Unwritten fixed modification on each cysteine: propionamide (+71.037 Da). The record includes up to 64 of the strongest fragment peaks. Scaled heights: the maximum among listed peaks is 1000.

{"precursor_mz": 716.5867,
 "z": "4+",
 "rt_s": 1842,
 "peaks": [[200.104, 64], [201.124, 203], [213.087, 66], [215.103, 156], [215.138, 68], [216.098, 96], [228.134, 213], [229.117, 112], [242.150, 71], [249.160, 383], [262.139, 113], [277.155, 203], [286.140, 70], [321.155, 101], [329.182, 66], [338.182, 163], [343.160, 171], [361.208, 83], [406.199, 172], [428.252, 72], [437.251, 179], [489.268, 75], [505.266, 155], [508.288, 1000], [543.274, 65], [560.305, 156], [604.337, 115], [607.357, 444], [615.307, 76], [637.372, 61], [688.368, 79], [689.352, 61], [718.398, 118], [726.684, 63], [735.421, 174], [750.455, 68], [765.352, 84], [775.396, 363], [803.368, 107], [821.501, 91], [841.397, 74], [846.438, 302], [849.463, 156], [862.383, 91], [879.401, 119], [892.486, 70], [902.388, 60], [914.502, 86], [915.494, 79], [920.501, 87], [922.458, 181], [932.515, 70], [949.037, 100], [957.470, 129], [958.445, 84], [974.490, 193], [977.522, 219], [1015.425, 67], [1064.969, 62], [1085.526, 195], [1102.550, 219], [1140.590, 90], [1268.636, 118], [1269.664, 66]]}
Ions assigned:
ion	m/z
y2 +YR	338.182
y3 +V	437.251
y4 +A	508.288
y5 +V	607.357
y6 +Q	735.421
y7 +N	849.463
y8 +A	920.501
y9 +G	977.522
y9^2	489.268
y10 +Y	1140.590
y12 +GA	1268.636
y17^2	922.458
b3 +GAV	228.134
b4 +D	343.160
y2-17	321.155
y6-17	718.398
int AVD	286.140
Assignment: GAVDIDDNGYPDLIVGAYGANQVAVYR plus a calcium ion in place of two protons (+37.947 Da), site not determined
Conf.: 90%
From protein: Integrin alpha-IIb (ITGA2B, P08514); Protein's organism: Homo sapiens

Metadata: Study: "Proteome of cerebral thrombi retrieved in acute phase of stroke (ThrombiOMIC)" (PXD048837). The material is from Homo sapiens. Recorded for this sample: material: cerebral thrombus; clinical group: acute ischemic stroke with large vessel occlusion; treatment: mechanical thrombectomy; extract: gel portion 130-40 kDa, in-gel tryptic digest. The sample was digested using trypsin. Fragment spectra were generated by HCD and measured on Q Exactive.